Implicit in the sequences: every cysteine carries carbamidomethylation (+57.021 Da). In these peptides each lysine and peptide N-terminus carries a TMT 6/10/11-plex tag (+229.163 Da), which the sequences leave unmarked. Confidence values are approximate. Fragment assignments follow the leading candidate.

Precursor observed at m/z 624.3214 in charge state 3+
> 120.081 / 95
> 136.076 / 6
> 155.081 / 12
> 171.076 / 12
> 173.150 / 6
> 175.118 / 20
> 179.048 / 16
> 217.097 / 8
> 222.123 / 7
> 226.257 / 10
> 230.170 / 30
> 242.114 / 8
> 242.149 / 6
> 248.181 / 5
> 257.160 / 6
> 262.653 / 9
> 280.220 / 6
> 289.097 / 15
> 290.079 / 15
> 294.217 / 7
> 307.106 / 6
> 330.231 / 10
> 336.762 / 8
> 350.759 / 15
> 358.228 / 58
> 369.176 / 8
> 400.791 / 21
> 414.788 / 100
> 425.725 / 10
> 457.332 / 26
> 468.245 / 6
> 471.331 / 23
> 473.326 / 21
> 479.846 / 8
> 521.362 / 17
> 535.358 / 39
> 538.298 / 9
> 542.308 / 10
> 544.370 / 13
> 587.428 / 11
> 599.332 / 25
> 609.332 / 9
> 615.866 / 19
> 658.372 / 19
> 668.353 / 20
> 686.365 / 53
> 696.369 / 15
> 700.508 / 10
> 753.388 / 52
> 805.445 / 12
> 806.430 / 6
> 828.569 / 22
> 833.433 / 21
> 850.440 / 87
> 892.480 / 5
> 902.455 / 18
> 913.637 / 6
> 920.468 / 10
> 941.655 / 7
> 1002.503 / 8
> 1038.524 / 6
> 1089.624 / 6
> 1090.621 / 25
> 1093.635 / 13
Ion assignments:
175.118 → y1 +R
538.298 → y4 +TYV
609.332 → y5 +A
696.369 → y6 +S
753.388 → y7 +G
850.440 → y8 +P
425.725 → y8(2+)
1038.524 → y10 +ST
358.228 → b1 +Q
542.308 → b3 +PS
599.332 → b4 +G
686.365 → b5 +S
833.433 → b6 +F
920.468 → b7 +S
257.160 → y2-NH3
668.353 → b5-H2O
902.455 → b7-H2O
330.231 → a1
658.372 → a5
155.081 → internal PG
242.114 → internal PSG
120.081 → imm(F)
136.076 → imm(Y)
230.170 → cleaved tag
Candidate: QPSGSFSTPGSATYVR
Reliability: 99%
Other possibilities: none close
Modifications: only the fixed ones
Molecular formula: C79[13C]4H128N21[15N]O27
Calculated monoisotopic mass: 1869.9424 Da
Error: -0.0 ppm
Bond coverage: 12 of 15
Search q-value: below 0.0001
Precursor neutral mass: 1869.942 Da
Residues the ladder does not order: P2-S3, T13-V15

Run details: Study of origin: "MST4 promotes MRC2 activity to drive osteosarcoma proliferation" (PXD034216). Taxonomy: Homo sapiens. Recorded for this sample: strain: SaOS-2; material: osteosarcoma cells; tmt mix: MST4 overexpression and empty vector control, three replicates each. Proteolytic enzyme: trypsin. Spectra were recorded on Orbitrap Fusion using HCD fragmentation.